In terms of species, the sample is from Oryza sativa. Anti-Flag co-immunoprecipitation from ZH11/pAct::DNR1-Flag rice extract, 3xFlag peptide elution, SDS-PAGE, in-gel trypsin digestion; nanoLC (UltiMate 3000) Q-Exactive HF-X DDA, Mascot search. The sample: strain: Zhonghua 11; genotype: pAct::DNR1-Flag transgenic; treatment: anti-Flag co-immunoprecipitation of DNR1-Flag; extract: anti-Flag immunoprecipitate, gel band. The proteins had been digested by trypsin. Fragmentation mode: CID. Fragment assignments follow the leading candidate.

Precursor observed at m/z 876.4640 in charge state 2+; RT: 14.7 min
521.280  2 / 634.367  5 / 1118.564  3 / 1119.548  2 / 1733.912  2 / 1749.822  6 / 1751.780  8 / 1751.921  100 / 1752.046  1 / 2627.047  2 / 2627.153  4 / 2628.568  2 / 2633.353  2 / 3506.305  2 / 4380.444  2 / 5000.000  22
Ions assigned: b5 at 521.280; b6 at 634.367; y12 at 1118.564; prec at 1751.921
Hits:
#1 H[Carbamidomethyl]GVAVIPGSASGGPGYIR (25%)
#2 [Carbamidomethyl]-HGVAVIPGSASGGPGYIR (10%)
#3 anything else (65%)
The site of the modification is ambiguous.
Neutral mass: 1750.913 Da